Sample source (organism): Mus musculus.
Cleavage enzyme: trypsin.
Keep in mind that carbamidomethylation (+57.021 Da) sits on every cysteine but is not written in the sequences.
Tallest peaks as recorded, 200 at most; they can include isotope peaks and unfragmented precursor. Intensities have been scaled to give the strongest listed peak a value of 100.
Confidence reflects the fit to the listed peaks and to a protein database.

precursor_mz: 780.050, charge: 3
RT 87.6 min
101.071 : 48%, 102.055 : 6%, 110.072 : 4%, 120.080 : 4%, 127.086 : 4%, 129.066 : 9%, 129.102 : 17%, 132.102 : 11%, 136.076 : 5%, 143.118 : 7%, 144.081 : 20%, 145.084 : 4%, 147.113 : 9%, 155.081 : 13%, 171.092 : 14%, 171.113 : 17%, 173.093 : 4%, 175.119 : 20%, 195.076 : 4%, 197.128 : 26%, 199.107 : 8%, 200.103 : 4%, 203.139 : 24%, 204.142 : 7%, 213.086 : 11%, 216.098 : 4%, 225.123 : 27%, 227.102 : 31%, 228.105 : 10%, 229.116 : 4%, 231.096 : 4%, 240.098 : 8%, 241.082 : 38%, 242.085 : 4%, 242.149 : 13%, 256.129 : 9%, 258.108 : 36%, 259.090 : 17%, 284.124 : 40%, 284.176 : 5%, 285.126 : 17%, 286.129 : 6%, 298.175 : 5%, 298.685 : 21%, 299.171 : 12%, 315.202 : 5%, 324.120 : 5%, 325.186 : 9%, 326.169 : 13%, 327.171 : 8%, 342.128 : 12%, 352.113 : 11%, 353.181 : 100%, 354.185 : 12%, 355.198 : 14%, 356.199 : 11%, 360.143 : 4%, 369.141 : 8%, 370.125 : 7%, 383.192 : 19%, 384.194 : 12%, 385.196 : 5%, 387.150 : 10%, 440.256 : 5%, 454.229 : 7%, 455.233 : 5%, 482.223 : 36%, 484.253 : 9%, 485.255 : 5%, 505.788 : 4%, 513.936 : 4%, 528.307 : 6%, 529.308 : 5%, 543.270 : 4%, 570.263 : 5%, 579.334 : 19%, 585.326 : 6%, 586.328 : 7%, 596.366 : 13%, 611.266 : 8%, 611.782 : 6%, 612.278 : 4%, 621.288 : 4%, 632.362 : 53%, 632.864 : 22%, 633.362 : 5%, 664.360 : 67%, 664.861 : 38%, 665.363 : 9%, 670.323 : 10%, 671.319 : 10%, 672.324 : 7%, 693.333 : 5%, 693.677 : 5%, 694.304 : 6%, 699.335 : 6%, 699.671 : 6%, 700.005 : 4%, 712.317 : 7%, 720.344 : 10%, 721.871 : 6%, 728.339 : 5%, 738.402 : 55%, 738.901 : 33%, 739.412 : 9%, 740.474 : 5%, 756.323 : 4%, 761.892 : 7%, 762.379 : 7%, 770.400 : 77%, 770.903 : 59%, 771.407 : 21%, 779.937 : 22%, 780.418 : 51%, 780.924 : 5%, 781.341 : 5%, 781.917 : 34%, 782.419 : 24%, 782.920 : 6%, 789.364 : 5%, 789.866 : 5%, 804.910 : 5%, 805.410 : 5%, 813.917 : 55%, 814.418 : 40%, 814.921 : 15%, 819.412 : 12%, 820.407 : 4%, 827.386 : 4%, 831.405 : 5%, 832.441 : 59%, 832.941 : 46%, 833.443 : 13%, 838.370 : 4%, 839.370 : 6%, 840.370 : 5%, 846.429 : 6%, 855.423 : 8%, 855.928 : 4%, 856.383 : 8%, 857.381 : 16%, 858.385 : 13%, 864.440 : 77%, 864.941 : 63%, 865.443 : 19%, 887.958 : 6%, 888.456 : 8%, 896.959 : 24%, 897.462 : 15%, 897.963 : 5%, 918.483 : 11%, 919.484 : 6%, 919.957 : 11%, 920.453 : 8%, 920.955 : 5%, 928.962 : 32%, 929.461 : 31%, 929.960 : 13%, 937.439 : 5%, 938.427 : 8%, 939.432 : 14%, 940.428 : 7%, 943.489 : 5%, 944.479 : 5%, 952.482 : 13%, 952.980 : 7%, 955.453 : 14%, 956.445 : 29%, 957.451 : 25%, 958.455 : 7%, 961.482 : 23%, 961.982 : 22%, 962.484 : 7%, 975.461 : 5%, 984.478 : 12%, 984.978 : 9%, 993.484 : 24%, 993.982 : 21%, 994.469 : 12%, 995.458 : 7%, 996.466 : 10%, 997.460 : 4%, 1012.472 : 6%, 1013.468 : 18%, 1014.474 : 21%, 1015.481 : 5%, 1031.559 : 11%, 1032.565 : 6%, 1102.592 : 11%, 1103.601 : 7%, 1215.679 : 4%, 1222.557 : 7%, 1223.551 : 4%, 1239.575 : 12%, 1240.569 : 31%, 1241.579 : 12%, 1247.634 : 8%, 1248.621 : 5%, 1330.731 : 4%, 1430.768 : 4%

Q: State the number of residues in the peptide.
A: Its length is 21 residues.

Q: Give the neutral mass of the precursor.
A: A neutral mass of 2337.128 Da follows from (m/z − 1.00728) × 3.

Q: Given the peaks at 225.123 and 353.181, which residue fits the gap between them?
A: Taking the difference yields 128.058, in agreement with glutamine (Q), residue mass 128.059.

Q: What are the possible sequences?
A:
  [-17.0265]-QLQEETSPDGIM[+15.9949]TEALPPARR, 99%

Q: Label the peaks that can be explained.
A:
ion	m/z
b_3+	353.181
y_16++	864.440
y_14++	770.400
y_12++	664.360
y_16++ M+1	864.941
y_14++ M+1	770.903
y_16-CH4SO++	832.441
y_14-CH4SO++	738.402
y_15++	813.917
y_12-CH4SO++	632.362
Q immonium	101.071
y_16-CH4SO++ M+1	832.941
y_15++ M+1	814.418
y_12++ M+1	664.861
b_4+	482.223
y_15-CH4SO++	781.917
y_14-CH4SO++ M+1	738.901
y_17++	928.962
y_17++ M+1	929.461
b_2+	225.123
a_2+	197.128
y_15-CH4SO++ M+1	782.419
y_17-CH4SO++	896.959
y_18++	993.484
y_18-CH4SO++	961.482
y_18-CH4SO++ M+1	961.982
y_12-CH4SO++ M+1	632.864
y_5++	298.685
y_18++ M+1	993.982
y_14++ M+2	771.407
y_1+	175.119
y_5-NH3+	579.334
internal PDGI	383.192
y_16++ M+2	865.443
y_17-CH4SO++ M+1	897.462
y_15++ M+2	814.921
y_5+	596.366
y_16-CH4SO++ M+2	833.443
y_17++ M+2	929.960
b_3+ M+1	354.185
y_18-H2O++	984.478
y_17-H2O++	919.957
internal QEE	387.150
y_18-H2O++ M+1	984.978
a_3+	325.186
y_12++ M+2	665.363
y_17-H2O++ M+1	920.453
b_5+	611.266
internal QEE-H2O	369.141
y_14-NH3++	761.892
y_18-CH4SO++ M+2	962.484
a_4+	454.229
b_6+	712.317
y_15-CH4SO++ M+2	782.920
E immonium	102.055
b_6-H2O+	694.304
y_13++	721.871
y_17-CH4SO++ M+2	897.963
y_17-H2O++ M+2	920.955
y_15-H2O++ M+1	805.410
y_15-H2O++	804.910
y_12-CH4SO++ M+2	633.362
y_9++	505.788

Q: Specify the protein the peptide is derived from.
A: NADH dehydrogenase [ubiquinone] 1 beta subcomplex subunit 9 (Ndufb9, Q9CQJ8), residues 139 to 159.

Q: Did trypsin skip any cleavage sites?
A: Total missed: 1 (after R20).

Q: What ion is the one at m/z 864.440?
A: m/z 864.440 corresponds to y_16++, i.e. the last 16 residues (TSPDGIMTEALPPARR), charge 2+.